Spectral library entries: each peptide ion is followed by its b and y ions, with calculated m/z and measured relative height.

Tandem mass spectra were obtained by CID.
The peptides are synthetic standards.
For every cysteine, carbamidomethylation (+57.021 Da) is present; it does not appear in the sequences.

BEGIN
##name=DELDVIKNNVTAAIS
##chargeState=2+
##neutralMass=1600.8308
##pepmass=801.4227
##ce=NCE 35
peak_mz   Int.      label
462.256   20        y5
570.798   10        b10^2
572.256   40        b5
621.322   10        b11^2
656.841   110       b12^2
675.367   10        y7
685.340   100       b6
692.359   999       b13^2
748.901   779       b14^2
813.435   20        b7
917.505   50        y9
1030.589  30        y10
1041.521  20        b9
1140.589  90        b10
1241.637  30        b11
1312.674  40        b12
1383.711  50        b13
END

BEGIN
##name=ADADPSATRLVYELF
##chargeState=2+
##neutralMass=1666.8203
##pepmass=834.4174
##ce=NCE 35
peak_mz   Int.      label
279.170   60        y2
373.135   30        b4
408.213   20        y3
549.283   20        b11^2
557.220   10        b6
571.276   110       y4
628.257   30        b7
630.815   30        b12^2
648.353   170       y11^2
670.345   40        y5
695.336   619       b13^2
729.305   90        b8
741.385   10        y13^2
751.878   999       b14^2
783.429   10        y6
885.406   40        b9
939.530   20        y7
998.490   60        b10
1040.578  30        y8
1097.559  420       b11
1111.615  20        y9
1260.622  150       b12
1295.699  90        y11
1389.664  140       b13
END

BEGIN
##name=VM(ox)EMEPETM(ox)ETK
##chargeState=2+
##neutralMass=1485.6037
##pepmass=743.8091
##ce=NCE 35
peak_mz   Int.      label
247.111   60        b2
248.160   30        y2
376.154   120       b3
377.203   50        y3
426.194   10        y7^2
507.194   120       b4
524.238   40        y4
620.757   10        y10^2
625.286   50        y5
636.237   420       b5
694.275   80        y11^2
851.382   999       y7
862.332   30        b7
963.380   30        b8
980.424   310       y8
1110.415  40        b9
1111.465  190       y9
1239.458  40        b10
1240.507  490       y10
1340.505  30        b11
END

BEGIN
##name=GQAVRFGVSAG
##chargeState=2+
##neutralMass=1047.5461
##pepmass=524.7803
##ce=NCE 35
peak_mz   Int.      label
186.087   110       b2
234.108   180       y3
256.651   20        b5^2
257.124   120       b3
333.177   50        y4
356.193   70        b4
390.198   50        y5
396.722   20        y8^2
408.230   90        b8^2
432.240   110       y9^2
451.746   260       b9^2
487.264   999       b10^2
496.270   130       y10^2
512.294   170       b5
537.267   120       y6
659.362   90        b6
693.368   260       y7
716.384   90        b7
792.436   210       y8
815.452   679       b8
863.473   330       y9
902.484   130       b9
END

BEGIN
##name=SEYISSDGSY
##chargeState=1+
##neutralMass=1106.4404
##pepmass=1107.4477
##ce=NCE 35
peak_mz   Int.      label
380.145   200       b3
441.162   30        y4
493.229   200       b4
528.194   120       y5
580.261   220       b5
615.226   789       y6
667.293   110       b6
728.310   370       y7
782.320   360       b7
839.342   220       b8
891.373   559       y8
926.374   999       b9
END

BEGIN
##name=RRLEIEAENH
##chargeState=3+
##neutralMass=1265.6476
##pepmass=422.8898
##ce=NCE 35
peak_mz   Int.      label
156.077   215       y1
157.108   20        b2^2
235.603   20        y4^2
270.120   118       y2
278.172   118       b4^2
399.162   196       y3
434.754   59        b7^2
470.199   39        y4
499.275   705       b8^2
556.296   999       b9^2
END

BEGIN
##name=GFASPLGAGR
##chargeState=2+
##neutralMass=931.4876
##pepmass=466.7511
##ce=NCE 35
peak_mz   Int.      label
205.097   220       b2
232.140   70        y2
276.134   170       b3
285.672   110       y6^2
303.178   30        y3
329.188   100       y7^2
360.199   120       y4
363.166   480       b4
364.706   80        y8^2
438.240   20        y9^2
460.219   10        b5
473.283   30        y5
570.336   999       y6
573.303   90        b6
630.325   20        b7
657.368   440       y7
701.362   60        b8
728.405   470       y8
END

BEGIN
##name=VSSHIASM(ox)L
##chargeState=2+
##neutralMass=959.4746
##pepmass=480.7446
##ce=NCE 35
peak_mz   Int.      label
187.108   50        b2
279.137   160       y2
366.169   440       y3
411.199   60        b4
415.197   999       b8^2
431.210   50        y8^2
437.206   180       y4
524.283   220       b5
550.291   70        y5
595.320   490       b6
682.352   190       b7
687.349   10        y6
774.381   150       y7
829.387   360       b8
861.413   80        y8
END

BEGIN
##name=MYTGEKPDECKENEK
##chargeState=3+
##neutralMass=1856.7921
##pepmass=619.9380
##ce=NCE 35
peak_mz   Int.      label
295.111   50        b2
390.198   10        y3
396.159   30        b3
404.189   60        b7^2
468.708   40        y7^2
519.241   20        y4
574.748   40        y9^2
582.223   20        b5
638.796   60        y10^2
703.317   20        y11^2
731.828   230       y12^2
782.351   999       y13^2
791.829   10        b13^2
856.351   30        b14^2
863.883   270       y14^2
922.398   30        b8
936.409   20        y7
1051.440  20        b9
1148.489  30        y9
END

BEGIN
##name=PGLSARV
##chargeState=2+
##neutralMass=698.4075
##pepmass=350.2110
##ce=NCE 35
peak_mz   Int.      label
155.081   549       b2
268.166   290       b3
273.174   30        y5^2
274.187   30        y2
291.672   210       b6^2
345.224   150       y3
432.257   869       y4
545.341   669       y5
582.336   20        b6
602.362   999       y6
END

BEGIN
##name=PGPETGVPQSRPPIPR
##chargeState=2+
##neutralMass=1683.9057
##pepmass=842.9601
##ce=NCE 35
peak_mz   Int.      label
272.172   70        y2
381.177   174       b4
385.256   23        y3
482.225   58        b5
524.307   116       y9^2
539.246   46        b6
553.783   12        b11^2
573.841   35        y10^2
579.361   999       y5
602.352   93        y11^2
638.314   279       b7
650.836   12        b13^2
652.875   976       y12^2
707.378   70        b14^2
717.397   23        y13^2
735.462   70        y6
755.904   23        b15^2
765.923   256       y14^2
794.434   186       y15^2
822.494   151       y7
863.426   23        b9
950.553   23        y8
1047.606  465       y9
1106.559  593       b11
1146.674  35        y10
1203.696  58        y11
1304.743  23        y12
1413.749  163       b14
1510.801  58        b15
1530.839  12        y14
END

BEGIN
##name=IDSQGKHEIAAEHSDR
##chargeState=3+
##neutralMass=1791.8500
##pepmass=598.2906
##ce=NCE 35
peak_mz   Int.      label
175.119   115       y1
229.118   154       b2
257.622   154       y4^2
290.146   115       y2
315.166   77        b6^2
316.150   115       b3
357.662   192       y6^2
377.178   461       y3
393.180   231       y7^2
444.209   77        b4
448.217   461       b8^2
449.723   307       y8^2
504.759   730       b9^2
514.237   845       y4
540.278   423       b10^2
575.796   692       b11^2
582.773   768       y10^2
640.318   192       b12^2
643.279   423       y5
646.821   154       y11^2
675.331   730       y12^2
708.847   423       b13^2
714.317   653       y6
739.361   115       y13^2
752.363   192       b14^2
782.877   730       y14^2
785.354   922       y7
809.876   999       b15^2
840.390   653       y15^2
895.427   154       b8
898.438   231       y8
1008.511  154       b9
1027.480  38        y9
1079.548  38        b10
1164.539  38        y10
1279.628  38        b12
END